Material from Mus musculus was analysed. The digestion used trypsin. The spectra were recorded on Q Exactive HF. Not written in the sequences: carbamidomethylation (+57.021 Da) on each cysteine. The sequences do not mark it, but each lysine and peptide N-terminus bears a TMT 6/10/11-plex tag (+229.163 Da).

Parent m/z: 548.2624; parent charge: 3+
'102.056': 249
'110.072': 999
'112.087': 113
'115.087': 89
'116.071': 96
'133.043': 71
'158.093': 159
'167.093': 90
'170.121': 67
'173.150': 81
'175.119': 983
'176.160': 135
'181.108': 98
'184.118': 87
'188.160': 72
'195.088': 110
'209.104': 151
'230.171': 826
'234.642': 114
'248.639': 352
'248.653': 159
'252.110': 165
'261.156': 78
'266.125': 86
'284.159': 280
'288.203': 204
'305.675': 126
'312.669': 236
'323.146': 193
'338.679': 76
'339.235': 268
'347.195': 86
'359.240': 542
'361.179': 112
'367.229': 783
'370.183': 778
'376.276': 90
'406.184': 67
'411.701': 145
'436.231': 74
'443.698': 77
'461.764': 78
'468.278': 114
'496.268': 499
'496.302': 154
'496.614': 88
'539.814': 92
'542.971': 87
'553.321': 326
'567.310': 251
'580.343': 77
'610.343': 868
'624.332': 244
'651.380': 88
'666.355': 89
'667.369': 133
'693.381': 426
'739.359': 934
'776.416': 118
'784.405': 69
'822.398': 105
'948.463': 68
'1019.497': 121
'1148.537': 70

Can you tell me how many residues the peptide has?
Peptide length = 13 residues.

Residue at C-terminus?
Arginine [R].

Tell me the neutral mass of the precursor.
From (m/z − 1.00728) × 3 we get 1641.765 Da.

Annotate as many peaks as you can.
mz,ion
175.119,y(1)+ +R
288.203,y(2)+ +I
359.240,y(3)+ +A
496.302,y(4)+ +H
248.653,y(4)++
553.321,y(5)+ +G
610.343,y(6)+ +G
305.675,y(6)++
367.229,b(1)+ +H
184.118,b(1)++
496.268,b(2)+ +E
248.639,b(2)++
567.310,b(3)+ +A
284.159,b(3)++
624.332,b(4)+ +G
312.669,b(4)++
739.359,b(5)+ +D
370.183,b(5)++
443.698,b(6)++ +M(+15.99)
158.093,y(1)-NH3+
693.381,y(7)-CH4SO+
361.179,b(5)-H2O++
822.398,b(6)-CH4SO+
339.235,a(1)+
468.278,a(2)+
167.093,internal GH-CO
181.108,internal HA-CO
195.088,internal GH
209.104,internal HA
252.110,internal GGH
266.125,internal GHA
323.146,internal GGHA
102.056,Imm-E
110.072,Imm-H
112.087,Imm-R-NH3
230.171,tag ion

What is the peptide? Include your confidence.
HEAGDM(+15.99)M(+15.99)GGHAIR, 0.99